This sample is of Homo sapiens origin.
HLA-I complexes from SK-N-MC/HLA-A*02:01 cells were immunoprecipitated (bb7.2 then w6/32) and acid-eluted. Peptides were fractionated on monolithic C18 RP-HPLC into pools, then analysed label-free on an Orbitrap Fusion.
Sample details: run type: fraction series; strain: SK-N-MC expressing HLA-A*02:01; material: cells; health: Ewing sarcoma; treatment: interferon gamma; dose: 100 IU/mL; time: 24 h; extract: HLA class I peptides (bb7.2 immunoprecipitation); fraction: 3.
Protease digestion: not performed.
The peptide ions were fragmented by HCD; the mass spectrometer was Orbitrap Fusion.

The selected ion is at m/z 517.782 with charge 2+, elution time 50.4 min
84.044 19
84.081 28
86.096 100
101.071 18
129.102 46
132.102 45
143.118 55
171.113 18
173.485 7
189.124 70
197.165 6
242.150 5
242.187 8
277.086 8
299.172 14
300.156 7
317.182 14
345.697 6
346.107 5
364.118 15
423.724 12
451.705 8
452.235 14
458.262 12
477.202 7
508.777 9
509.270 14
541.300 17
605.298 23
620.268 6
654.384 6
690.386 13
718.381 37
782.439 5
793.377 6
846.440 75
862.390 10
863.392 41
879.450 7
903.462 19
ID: KISEM[Oxidation]IQGL (99%)
Modified residues: oxidation on M5
Calculated mass: 1033.5478 Da
Intensity explained: 77%
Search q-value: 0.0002
Neutral mass: 1033.549 Da
Stretches of unproven order: K1-I2, S3-E4
Peak identities: 84.04 is imm(E-H2O), 84.08 is imm(K-NH3), 86.10 is imm(L/I), 101.07 is imm(Q), 132.10 is y_1, 171.11 is y_2-H2O, 189.12 is y_2, 242.15 is int(IQ), 242.19 is b_2, 277.09 is int(EM[Oxidation]), 299.17 is y_3-H2O, 300.16 is y_3-NH3, 317.18 is y_3, 346.11 is int(SEM[Oxidation]-H2O), 364.12 is int(SEM[Oxidation]), 423.72 is b_7^2, 452.24 is b_8^2, 458.26 is b_4, 477.20 is int(ISEM[Oxidation]), 508.78 is prec-H2O^2, 509.27 is prec-NH3^2, 541.30 is b_5-CH4SO, 605.30 is b_5, 654.38 is b_6-CH4SO, 690.39 is a_6, 718.38 is b_6, 782.44 is b_7-CH4SO, 793.38 is y_7, 846.44 is b_7, 903.46 is b_8